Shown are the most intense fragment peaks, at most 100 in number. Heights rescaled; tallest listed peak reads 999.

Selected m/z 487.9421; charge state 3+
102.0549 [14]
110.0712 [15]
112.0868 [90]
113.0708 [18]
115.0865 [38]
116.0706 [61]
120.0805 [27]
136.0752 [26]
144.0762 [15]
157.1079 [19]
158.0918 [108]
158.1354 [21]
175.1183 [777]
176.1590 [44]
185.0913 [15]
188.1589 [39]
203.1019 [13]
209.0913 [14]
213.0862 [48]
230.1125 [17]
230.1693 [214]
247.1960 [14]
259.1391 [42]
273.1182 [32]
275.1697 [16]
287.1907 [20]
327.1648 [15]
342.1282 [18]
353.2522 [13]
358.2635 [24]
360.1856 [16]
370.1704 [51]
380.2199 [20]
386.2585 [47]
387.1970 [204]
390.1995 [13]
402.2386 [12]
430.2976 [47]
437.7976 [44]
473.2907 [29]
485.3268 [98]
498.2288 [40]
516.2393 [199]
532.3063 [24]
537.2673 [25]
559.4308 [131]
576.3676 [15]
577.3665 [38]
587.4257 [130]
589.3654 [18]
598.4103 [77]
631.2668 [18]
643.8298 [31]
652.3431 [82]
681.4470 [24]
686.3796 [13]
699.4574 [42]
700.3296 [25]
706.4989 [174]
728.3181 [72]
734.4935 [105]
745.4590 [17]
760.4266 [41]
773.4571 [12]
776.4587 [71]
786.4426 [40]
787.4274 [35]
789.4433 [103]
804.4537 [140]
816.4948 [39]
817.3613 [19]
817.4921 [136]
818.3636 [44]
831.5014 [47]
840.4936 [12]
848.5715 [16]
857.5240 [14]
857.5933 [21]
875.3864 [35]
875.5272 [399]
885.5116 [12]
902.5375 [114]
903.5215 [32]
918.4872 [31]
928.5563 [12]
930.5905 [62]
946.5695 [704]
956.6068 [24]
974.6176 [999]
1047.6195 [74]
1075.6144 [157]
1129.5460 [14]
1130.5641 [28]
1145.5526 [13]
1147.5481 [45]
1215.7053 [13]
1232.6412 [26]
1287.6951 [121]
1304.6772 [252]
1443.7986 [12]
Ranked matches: {"(+229.16)-K(+229.16)FPDEPDR": 0.99}
Molecular formula: C60[13C]8H106N14[15N]2O19 | Error: +1.1 ppm | Backbone bonds with an ion: 6 of 7 | Taxon: Nematostella vectensis | Residues the ladder does not order: P6-D7
Peak annotations: 175.12: y1, 946.57: b4, 230.17: whole tag, 387.20: y3, 516.24: y4, 706.50: a2, 1075.61: b5, 559.43: a1, 587.43: b1, 1287.70: b7, 158.09: y1-NH3, 734.49: b2, 112.09: Imm-R-NH3, 1047.62: a5, 728.32: y6, 370.17: y3-NH3, 213.09: PD internal, 498.23: y4-H2O, 875.39: y7, 273.12: y2-NH3, 120.08: Imm-F, 157.11: y1-H2O, 631.27: y5, 342.13: PDE internal, 185.09: PD-CO internal, 102.05: Imm-E, 928.56: b4-H2O

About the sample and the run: The sample analysed here came from Nematostella vectensis. The proteins underwent trypsin digestion. Spectra from Q Exactive.